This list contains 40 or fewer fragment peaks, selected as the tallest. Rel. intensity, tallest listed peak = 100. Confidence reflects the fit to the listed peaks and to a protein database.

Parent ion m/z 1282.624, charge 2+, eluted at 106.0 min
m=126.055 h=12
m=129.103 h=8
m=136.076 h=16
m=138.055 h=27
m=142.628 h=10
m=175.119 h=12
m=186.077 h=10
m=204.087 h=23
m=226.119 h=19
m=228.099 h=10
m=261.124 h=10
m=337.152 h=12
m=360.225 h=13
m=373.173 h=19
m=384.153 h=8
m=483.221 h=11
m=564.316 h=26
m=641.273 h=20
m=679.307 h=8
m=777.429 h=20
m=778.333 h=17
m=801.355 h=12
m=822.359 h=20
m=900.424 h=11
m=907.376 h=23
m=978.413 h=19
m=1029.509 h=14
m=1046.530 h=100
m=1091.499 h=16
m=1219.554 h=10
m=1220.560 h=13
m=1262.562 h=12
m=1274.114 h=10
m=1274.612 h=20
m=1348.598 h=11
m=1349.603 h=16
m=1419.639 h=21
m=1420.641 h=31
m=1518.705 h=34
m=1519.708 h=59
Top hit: [Carbamidomethyl]-SVEMHHEALQEAVPGDNVGFNVK 75%
Precursor neutral mass: 2563.233 Da
Assignments: 360.225 is y3, 564.316 is y5, 777.429 is y7, 1046.530 is y10, 373.173 is b3, 641.273 is b5, 778.333 is b6, 907.376 is b7, 978.413 is b8, 1091.499 is b9, 1219.554 is b10, 1348.598 is b11, 1419.639 is b12, 1518.705 is b13, 129.103 is y1-H2O, 1029.509 is y10-NH3, 226.119 is b2-H2O, 1274.114 is precursor-NH3²⁺, 384.153 is int(PGDN), 483.221 is int(PGDNV), 1220.560 is b10 isotope, 1274.612 is precursor-NH3²⁺ isotope, 1349.603 is b11 isotope, 1420.641 is b12 isotope, 1519.708 is b13 isotope

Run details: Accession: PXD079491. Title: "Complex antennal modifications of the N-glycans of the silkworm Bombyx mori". The sample was obtained from Bombyx mori. The sample: extract: HILIC glycopeptide enrichment, trypsin in-solution digest. The enzyme used for digestion was trypsin. MS/MS on Q Exactive HF, fragmentation by HCD.